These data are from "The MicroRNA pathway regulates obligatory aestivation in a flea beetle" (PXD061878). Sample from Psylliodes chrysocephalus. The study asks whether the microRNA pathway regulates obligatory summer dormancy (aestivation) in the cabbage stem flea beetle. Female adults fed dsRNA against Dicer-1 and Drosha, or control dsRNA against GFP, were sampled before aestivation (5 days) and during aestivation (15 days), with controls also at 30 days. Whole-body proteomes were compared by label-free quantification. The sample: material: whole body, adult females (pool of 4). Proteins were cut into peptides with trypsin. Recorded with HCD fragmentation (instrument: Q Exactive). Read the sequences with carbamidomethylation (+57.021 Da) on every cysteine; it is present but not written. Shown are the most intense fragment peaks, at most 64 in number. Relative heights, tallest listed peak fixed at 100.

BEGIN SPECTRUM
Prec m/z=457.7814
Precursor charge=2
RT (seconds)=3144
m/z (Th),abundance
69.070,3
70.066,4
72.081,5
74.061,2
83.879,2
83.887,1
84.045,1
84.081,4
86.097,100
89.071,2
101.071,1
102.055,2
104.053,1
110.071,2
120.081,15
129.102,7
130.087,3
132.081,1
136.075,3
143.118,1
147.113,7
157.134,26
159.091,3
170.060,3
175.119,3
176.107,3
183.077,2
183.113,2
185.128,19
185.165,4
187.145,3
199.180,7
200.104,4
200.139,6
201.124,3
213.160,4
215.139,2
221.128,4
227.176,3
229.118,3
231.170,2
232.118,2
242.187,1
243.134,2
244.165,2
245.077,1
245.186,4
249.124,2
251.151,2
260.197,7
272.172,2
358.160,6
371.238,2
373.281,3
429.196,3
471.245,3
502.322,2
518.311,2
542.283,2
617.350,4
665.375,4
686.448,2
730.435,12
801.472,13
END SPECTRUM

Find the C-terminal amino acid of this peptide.
It is lysine (K).

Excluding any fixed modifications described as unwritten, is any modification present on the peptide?
No.

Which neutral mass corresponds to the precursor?
Subtract 1.00728 from the m/z and multiply the result by 2: 913.548 Da.

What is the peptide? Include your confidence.
IALDEILK
Reliability: secure, 99%

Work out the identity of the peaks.
147.11 → y1
260.20 → y2
373.28 → y3
502.32 → y4
617.35 → y5
730.44 → y6
801.47 → y7
185.13 → b2
542.28 → b5
129.10 → y1-H2O
130.09 → y1-NH3
242.19 → y2-H2O
157.13 → a2
199.18 → int(IL-CO)
201.12 → int(LD-CO)
215.14 → int(EI-CO)
227.18 → int(IL)
229.12 → int(LD)
243.13 → int(EI)
245.08 → int(DE)
358.16 → int(LDE)
429.20 → int(ALDE)
471.25 → int(LDEI)
84.05 → imm E-H2O
84.08 → imm K-NH3
86.10 → imm L/I
102.06 → imm E

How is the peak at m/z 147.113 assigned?
The signal at m/z 147.113 corresponds to y1, namely the last residue (K), charge 1+.

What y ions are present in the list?
y1, y2, y3, y4, y5, y6 and y7.

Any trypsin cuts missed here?
None present.

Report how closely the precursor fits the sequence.
-0.2 ppm, based on a calculated m/z of 457.7815.